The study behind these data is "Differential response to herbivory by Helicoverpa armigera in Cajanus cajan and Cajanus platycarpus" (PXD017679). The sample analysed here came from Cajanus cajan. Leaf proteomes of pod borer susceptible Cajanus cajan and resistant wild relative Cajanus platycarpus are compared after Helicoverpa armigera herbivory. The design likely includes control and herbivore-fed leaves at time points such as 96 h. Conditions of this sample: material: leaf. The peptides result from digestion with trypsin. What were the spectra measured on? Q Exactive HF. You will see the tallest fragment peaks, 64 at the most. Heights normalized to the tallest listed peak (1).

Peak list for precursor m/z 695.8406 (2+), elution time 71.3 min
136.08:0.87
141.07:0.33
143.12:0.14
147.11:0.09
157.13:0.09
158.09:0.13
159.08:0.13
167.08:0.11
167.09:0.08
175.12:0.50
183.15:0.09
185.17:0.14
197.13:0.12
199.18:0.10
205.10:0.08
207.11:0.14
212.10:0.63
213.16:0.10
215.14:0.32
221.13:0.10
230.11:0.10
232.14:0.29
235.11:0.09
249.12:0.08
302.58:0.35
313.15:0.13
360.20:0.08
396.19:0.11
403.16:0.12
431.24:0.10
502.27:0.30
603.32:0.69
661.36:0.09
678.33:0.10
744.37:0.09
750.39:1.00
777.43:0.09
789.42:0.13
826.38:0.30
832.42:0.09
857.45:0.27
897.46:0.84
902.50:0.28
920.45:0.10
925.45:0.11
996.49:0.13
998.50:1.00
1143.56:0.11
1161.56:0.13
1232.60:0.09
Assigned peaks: y1 +R 175.12 | y3 +NA 360.20 | y4 +A 431.24 | y5 +A 502.27 | y6 +T 603.32 | y7 +F 750.39 | y8 +F 897.46 | y9 +T 998.50 | y10 +Y 1161.56 | y11 +A 1232.60 | b2 +GT 159.08 | b3 +A 230.11 | y1-NH3 158.09 | y10-H2O 1143.56 | b2-H2O 141.07 | b3-H2O 212.10 | int(AY-CO) 207.11 | int(TF-CO) 221.13 | int(AY) 235.11 | int(TF) 249.12 | int(TFF) 396.19 | Imm-Y 136.08
Potential peptides:
- GTAYTFFTAANAR	secure
Backbone bonds with an ion: 10 of 12
Neutral mass: 1389.667 Da